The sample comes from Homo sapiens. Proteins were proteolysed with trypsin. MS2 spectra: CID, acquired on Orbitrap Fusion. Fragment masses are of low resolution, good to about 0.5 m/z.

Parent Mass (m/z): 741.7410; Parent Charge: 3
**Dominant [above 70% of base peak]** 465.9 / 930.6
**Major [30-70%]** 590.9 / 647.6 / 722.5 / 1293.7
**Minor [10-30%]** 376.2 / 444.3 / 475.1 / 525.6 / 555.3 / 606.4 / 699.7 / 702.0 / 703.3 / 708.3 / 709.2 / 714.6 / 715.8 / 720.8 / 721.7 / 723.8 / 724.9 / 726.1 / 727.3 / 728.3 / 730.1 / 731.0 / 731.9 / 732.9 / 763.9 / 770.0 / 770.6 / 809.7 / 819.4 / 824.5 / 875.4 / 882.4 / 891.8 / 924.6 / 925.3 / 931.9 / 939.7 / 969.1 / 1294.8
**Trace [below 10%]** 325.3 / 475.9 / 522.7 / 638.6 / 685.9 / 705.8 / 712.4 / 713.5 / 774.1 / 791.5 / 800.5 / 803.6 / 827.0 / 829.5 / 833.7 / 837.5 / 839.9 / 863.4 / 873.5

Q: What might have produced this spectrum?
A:
1) (tmt)-YGDLANWMIPGK(ac)MVK(tmt) | confident

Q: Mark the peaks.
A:
y1: 376.2
y3: 606.4
y5: 833.7
y6: 930.6
y6++: 465.9
y7++: 522.7
b6: 863.4
b7++: 525.6
b8++: 590.9
b9: 1293.7
b9++: 647.6
b12++: 809.7
b13++: 875.4
b14++: 924.6
b9-H2O++: 638.6
b12-H2O++: 800.5
b9 M+1: 1294.8

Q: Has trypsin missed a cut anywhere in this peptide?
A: There are none.